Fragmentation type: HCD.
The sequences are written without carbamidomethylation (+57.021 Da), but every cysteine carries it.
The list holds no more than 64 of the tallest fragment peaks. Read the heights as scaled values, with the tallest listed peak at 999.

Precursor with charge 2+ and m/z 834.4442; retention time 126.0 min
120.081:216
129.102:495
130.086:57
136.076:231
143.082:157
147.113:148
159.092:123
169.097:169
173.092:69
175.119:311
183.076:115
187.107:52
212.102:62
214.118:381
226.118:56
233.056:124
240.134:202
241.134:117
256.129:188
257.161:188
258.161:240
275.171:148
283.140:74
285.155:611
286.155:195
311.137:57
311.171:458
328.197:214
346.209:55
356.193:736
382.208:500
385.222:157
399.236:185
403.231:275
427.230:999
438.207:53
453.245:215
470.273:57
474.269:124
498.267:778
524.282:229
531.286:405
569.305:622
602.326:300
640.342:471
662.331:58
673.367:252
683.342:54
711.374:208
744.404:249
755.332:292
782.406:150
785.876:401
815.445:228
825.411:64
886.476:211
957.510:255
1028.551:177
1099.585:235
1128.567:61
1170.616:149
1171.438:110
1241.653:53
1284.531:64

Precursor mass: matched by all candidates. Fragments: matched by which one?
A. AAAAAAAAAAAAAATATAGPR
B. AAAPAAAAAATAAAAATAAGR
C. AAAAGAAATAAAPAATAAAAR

Option A: AAAAAAAAAAAAAATATAGPR. The matched b and y ions number 20 for A, 7 for B and 4 for C.

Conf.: 0.98
Peaks accounted for: b2 at 143.082, internal AT at 173.092, y1 at 175.119, b3 at 214.118, internal AGP at 226.118, a4 at 257.161, b4 at 285.155, a5 at 328.197, b5 at 356.193, a6 at 399.236, b6 at 427.230, a7 at 470.273, b7 at 498.267, b8 at 569.305, b9 at 640.342, y7 at 673.367, b10 at 711.374, y8 at 744.404, b11 at 782.406, y9 at 815.445, y10 at 886.476, y11 at 957.510, y12 at 1028.551, y13 at 1099.585, y14 at 1170.616, y15 at 1241.653